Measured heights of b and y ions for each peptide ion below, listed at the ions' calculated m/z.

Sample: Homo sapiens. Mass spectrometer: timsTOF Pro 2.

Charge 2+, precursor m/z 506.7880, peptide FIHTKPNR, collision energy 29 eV
386.215	742	y3
398.219	257	b3
499.266	228	b4
514.310	48	y4
615.357	896	y5
627.361	272	b5
752.416	999	y6
838.457	158	b7
865.500	316	y7

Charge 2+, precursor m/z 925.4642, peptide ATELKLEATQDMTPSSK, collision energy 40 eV
415.219	693	b4
418.230	346	y4
519.277	413	y5
656.398	986	b6
765.345	999	y7
785.440	613	b7
856.477	266	b8
893.403	146	y8
1065.488	706	y10
1200.611	346	b11
1307.615	133	y12

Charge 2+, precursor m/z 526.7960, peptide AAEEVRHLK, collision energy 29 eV
260.197	176	y2
272.124	148	b3
397.256	450	y3
401.167	309	b4
500.235	115	b5
553.357	233	y4
652.425	567	y5
656.336	559	b6
781.468	419	y6
793.395	999	b7
906.479	348	b8
910.510	677	y7
981.548	158	y8

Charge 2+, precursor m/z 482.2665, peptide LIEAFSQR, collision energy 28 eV
303.178	260	y2
356.218	235	b3
390.210	214	y3
427.255	207	b4
537.278	210	y4
608.315	894	y5
737.358	999	y6
850.442	330	y7

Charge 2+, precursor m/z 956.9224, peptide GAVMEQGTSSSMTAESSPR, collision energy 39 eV
359.175	799	b4
359.204	757	y3
446.236	799	y4
488.217	742	b5
575.278	828	y5
616.276	799	b6
646.315	999	y6
673.297	714	b7
747.363	371	y7
774.345	599	b8
861.377	842	b9
878.404	785	y8
948.409	785	b10
965.436	671	y9
1035.441	771	b11
1052.468	485	y10
1139.500	685	y11
1166.482	314	b12
1297.569	400	y13
1425.627	157	y14
1467.609	728	b15
1554.641	500	b16
1685.711	571	y16

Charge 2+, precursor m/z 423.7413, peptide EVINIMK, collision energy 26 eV
391.237	561	y3
505.280	629	y4
569.329	255	b5
618.364	999	y5
717.433	235	y6

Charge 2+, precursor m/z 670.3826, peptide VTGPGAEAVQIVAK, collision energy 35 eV
258.145	923	b3
430.302	519	y4
483.256	481	b6
558.361	726	y5
612.299	999	b7
657.429	603	y6
728.466	641	y7
782.404	273	b9
857.509	377	y8
928.546	443	y9
985.568	254	y10
1082.620	330	y11
1139.642	236	y12
1240.690	198	y13

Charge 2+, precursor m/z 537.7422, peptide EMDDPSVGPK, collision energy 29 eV
244.166	68	y2
301.187	210	y3
400.255	154	y4
487.287	178	y5
584.340	999	y6
699.367	306	y7
774.297	44	b7
814.394	388	y8
831.319	61	b8
945.435	35	y9

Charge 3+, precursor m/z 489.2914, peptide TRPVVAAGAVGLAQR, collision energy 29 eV
258.156	32	b2
277.176	67	b5^2
303.178	57	y2
312.695	109	b6^2
322.198	60	y6^2
348.214	93	b7^2
374.215	270	y3
376.724	60	b8^2
412.243	28	b9^2
454.277	133	b4
457.264	33	y10^2
487.299	142	y4
544.320	999	y5
553.346	434	b5
624.383	362	b6
643.389	448	y6
646.378	7	b14^2
695.420	108	b7
714.426	104	y7
752.441	302	b8
771.447	250	y8
823.478	549	b9
842.484	80	y9
913.521	61	y10
922.547	40	b10
979.568	53	b11
1092.652	15	b12

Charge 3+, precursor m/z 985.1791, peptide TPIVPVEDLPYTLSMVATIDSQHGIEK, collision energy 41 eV
276.155	148	y2
312.192	65	b3
411.260	999	b4
513.764	893	y9^2
736.424	467	b7
758.377	325	y14^2
798.410	236	y7
851.451	367	b8
913.437	124	y8
946.975	213	y17^2
964.535	165	b9
995.501	165	y18^2
1026.521	118	y9
1052.043	296	y19^2
1109.557	325	y20^2
1127.569	242	y10
1174.078	278	y21^2
1198.606	213	y11
1224.651	142	b11
1272.139	620	y23^2
1297.675	195	y12
1378.215	160	y25^2

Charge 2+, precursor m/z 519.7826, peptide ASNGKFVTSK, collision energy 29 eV
234.145	205	y2
330.141	341	b4
335.193	481	y3
434.261	532	y4
458.236	338	b5
581.329	999	y5
605.304	460	b6
704.373	302	b7
709.424	467	y6
766.446	589	y7
805.420	313	b8
880.489	313	y8
892.452	155	b9
967.521	237	y9

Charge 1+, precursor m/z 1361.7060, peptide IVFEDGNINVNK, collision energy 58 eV
360.228	982	b3
474.267	999	y4
587.351	590	y5
604.298	720	b5
701.394	197	y6
758.416	524	y7
775.362	459	b7
873.442	360	y8
888.446	982	b8
1002.485	802	y9
1002.489	672	b9
1101.557	720	b10
1149.553	835	y10
1215.600	360	b11
1248.622	819	y11

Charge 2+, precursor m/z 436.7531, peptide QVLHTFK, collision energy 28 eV
294.181	256	y2
395.229	828	y3
478.277	251	b4
532.288	999	y4
579.325	481	b5
645.372	470	y5
726.393	171	b6
744.440	267	y6